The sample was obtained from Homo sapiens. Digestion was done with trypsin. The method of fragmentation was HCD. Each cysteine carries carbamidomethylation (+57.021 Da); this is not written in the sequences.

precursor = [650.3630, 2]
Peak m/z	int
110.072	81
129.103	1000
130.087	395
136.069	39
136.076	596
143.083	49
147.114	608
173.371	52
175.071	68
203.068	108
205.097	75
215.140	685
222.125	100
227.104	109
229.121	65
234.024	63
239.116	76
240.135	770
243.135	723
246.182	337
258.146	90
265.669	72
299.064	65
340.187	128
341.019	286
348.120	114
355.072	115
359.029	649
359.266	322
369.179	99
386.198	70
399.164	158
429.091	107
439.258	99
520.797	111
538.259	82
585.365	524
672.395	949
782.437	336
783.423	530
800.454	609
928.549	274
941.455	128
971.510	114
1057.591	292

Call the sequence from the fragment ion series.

In neutral form, the 2+ precursor at m/z 650.3630 has a mass of 1298.711 Da.

y series, C-terminal end first, starting from the mass of water plus a proton (19.018):
y1 147.114: +128.096 = K
y2 246.182: +99.068 = V
y3 359.266: +113.084 = L/I
y5 585.365: +226.099 = tentatively E + P, order unknown
y6 672.395: +87.030 = S
y7 800.454: +128.059 = Q
y8 928.549: +128.095 = K
y9 1057.591: +129.042 = E
From the end of the y ladder to the whole peptide (MH+): 242.13 = tentatively E + L/I, or K + N, order unknown

b series from the N-terminal end, starting value H+ (1.007):
b2 243.135: +242.128 = tentatively E + L/I, or K + N, order unknown
b? 941.455: +698.320 = unidentified residues
What remains between the final b ion and the whole peptide (MH+, less water)? 340.25 = unidentified residues

Together the steps give [242.128]EKQS[226.099]LVK, with each open stretch written as its mass. Leu and Ile weigh the same, so both are written L.

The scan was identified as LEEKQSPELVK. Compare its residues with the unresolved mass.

Gap 242.128 -> LE (242.127)
Gap 226.099 -> PE (226.095)
Calculated mass 1298.708 Da; observed 1298.711 Da.

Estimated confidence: very high, 99%
Peaks accounted for:
y1-H2O: 129.10
y1-NH3: 130.09
y1: 147.11
a2: 215.14
int(PE): 227.10
int(EK-H2O): 240.14
b2: 243.14
y2: 246.18
int(EK): 258.15
int(PEL): 340.19
y3: 359.27
int(PELV): 439.26
y5: 585.37
y6: 672.40
y7-H2O: 782.44
y7-NH3: 783.42
y7: 800.45
y8: 928.55
b8: 941.46
y9: 1057.59